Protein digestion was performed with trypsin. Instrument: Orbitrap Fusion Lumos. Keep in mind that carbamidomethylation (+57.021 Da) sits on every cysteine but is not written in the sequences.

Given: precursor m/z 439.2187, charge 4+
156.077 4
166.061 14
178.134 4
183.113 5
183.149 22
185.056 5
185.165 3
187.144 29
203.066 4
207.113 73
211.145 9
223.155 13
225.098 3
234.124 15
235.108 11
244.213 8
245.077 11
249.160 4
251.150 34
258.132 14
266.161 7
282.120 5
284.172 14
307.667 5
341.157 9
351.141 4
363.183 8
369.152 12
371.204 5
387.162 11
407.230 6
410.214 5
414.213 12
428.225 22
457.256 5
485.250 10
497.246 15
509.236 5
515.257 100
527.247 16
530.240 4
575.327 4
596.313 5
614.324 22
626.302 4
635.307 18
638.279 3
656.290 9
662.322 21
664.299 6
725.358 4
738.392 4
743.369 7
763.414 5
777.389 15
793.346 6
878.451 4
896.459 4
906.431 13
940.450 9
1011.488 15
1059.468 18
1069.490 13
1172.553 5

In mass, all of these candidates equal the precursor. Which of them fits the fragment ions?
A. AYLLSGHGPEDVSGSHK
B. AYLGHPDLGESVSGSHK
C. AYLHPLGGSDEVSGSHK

Choice C, AYLHPLGGSDEVSGSHK.

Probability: 99%
Peak labels: PL-CO internal (183.149), SD-H2O internal (185.056), SD internal (203.066), a2+ (207.113), PL internal (211.145), LH-CO internal (223.155), SH internal (225.098), b4-H2O++ (234.124), b2+ (235.108), DE internal (245.077), LH internal (251.150), y5++ (258.132), y2-H2O+ (266.161), GSH internal (282.120), y2+ (284.172), y6++ (307.667), y7-H2O++ (363.183), SGSH internal (369.152), y3+ (371.204), y4-H2O+ (410.214), YLH internal (414.213), y4+ (428.225), a4+ (457.256), b4+ (485.250), y5-H2O+ (497.246), y5+ (515.257), PLGGSD internal (527.247), y11++ (530.240), y6-H2O+ (596.313), y6+ (614.324), y13-H2O++ (626.302), y13++ (635.307), y7-H2O+ (725.358), y7+ (743.369), b9-H2O+ (878.451), b9+ (896.459), b10+ (1011.488), y11+ (1059.468), y12+ (1172.553)